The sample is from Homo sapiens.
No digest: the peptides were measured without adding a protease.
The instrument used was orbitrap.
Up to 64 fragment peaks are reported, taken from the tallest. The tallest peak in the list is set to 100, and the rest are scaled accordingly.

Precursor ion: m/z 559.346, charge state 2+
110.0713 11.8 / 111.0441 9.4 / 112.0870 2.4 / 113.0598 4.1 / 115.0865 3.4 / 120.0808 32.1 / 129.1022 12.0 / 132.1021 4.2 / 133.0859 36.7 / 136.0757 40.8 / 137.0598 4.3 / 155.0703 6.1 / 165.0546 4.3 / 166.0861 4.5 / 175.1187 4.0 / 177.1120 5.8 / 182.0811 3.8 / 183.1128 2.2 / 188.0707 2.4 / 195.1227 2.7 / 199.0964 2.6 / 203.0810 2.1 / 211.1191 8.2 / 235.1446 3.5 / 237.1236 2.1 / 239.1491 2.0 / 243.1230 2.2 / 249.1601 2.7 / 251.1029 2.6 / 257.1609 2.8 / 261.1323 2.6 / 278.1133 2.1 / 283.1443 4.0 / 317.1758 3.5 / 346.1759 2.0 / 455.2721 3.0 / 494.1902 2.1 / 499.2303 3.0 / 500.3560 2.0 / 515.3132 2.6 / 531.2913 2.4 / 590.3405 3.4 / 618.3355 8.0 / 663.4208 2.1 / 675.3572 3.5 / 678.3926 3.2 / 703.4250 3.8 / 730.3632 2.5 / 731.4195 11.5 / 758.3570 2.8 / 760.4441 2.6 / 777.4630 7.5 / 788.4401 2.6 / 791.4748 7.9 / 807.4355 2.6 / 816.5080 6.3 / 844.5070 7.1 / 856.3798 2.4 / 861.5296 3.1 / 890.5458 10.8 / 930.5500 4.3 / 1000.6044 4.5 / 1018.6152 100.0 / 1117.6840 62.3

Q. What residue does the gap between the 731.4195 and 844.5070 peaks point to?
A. The peaks are 113.0875 apart, matching leucine or isoleucine (L/I) with residue mass 113.0841.

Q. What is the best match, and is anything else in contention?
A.
#1 ARLNYLLRV (99%)

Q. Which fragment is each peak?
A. precursor at 1117.6840, Imm-Y at 136.0757, b6 at 731.4195, y7 at 890.5458, b2-NH3 at 211.1191, b5 at 618.3355, y6 at 777.4630, b7 at 844.5070, a7 at 816.5080, b8 at 1000.6044, a6 at 703.4250, a5 at 590.3405, b4 at 455.2721, y2-NH3 at 257.1609, y8-NH3(2+) at 515.3132, Imm-R-NH3 at 112.0870, y5 at 663.4208, y4 at 500.3560

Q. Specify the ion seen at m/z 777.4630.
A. m/z 777.4630 is identified as y6, representing the last 6 residues (NYLLRV), charge 1+.

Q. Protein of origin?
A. Glycogen [starch] synthase, muscle (GYS1, P13807), residues 347 to 355.